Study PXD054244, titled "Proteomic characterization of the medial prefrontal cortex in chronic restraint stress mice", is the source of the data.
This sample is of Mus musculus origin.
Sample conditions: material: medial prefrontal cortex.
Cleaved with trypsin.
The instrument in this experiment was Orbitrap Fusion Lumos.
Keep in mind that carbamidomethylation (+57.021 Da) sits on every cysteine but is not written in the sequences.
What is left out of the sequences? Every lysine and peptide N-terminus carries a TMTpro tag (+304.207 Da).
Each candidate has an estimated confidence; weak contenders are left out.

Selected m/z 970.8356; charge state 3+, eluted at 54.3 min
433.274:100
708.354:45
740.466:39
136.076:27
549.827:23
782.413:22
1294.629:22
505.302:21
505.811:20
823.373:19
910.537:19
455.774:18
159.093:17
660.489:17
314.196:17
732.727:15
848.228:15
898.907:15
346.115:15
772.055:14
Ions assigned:
136.076: imm Y
433.274: b_1
708.354: y_7
740.466: b_4
823.373: y_8
910.537: b_6-H2O
Suggested sequence: QPPLSTVAADGYILELDDGSGGQFR (confidence 0.60)
Neutral mass: 2909.485 Da